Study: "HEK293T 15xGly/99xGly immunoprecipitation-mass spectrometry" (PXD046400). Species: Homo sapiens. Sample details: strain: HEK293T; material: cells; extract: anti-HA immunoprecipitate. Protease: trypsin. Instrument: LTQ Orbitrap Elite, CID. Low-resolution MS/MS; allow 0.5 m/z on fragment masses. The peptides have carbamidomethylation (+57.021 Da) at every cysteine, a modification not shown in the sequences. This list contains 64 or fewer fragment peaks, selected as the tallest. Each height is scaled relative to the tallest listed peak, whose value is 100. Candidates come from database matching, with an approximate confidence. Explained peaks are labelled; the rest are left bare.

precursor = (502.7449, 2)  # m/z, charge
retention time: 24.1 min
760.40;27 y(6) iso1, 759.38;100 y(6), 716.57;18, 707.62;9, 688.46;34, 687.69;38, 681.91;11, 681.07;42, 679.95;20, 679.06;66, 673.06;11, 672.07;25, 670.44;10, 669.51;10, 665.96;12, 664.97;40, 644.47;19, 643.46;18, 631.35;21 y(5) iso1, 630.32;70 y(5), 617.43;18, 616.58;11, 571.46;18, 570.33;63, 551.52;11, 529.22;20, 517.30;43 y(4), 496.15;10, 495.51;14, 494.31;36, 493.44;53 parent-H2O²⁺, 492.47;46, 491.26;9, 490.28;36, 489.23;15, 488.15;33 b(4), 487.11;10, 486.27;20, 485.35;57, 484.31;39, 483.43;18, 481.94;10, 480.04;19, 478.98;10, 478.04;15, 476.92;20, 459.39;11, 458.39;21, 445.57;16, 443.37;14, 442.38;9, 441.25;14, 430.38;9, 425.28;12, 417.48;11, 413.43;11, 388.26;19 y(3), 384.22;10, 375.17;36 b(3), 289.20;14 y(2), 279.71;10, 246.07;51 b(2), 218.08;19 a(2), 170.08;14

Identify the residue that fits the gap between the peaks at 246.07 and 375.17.
A gap of 129.10 fits glutamate (E), residue mass 129.04.

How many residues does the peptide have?
Peptide length = 8 residues.

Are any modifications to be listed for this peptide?
No reportable modification.

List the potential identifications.
- NMEIEVNR (high)